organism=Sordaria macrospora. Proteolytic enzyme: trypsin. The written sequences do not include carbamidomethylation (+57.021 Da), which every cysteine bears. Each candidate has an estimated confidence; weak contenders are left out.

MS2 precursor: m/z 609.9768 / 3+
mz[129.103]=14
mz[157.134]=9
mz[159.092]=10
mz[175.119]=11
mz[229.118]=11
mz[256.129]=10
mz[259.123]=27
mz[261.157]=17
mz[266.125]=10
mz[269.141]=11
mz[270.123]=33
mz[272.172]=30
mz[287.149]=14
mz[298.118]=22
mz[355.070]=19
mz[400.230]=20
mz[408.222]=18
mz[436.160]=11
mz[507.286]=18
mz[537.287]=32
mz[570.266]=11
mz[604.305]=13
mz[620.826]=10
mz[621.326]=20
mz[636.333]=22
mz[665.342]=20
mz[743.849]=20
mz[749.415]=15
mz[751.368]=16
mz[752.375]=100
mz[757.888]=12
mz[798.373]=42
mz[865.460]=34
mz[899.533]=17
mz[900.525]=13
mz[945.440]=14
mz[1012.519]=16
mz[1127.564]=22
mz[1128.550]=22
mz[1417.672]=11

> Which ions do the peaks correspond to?
y1	175.12
y2	272.17
y3	400.23
y4	537.29
y5	665.34
y6	752.38
y7	865.46
y8	1012.52
y9	1127.56
y10(2+)	620.83
b2-NH3	298.12
b5-H2O	570.27
b7-H2O	798.37
b8-H2O	945.44
a2	287.15
p-NH3(3+)	604.31
internal LD	229.12
internal FI	261.16
internal QH	266.13
Imm-W	159.09

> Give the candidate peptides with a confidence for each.
#1 QWSSVLDFISQHQPR (prob. 99%)

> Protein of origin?
Uncharacterized protein (SMACR_07629, A0A8S8ZY39), residues 246 to 260.

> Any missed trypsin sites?
It has none.

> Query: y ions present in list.
y1, y2, y3, y4, y5, y6, y7, y8, y9 and y10.

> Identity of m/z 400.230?
m/z 400.230 represents y3, namely the last 3 residues (QPR), charge 1+.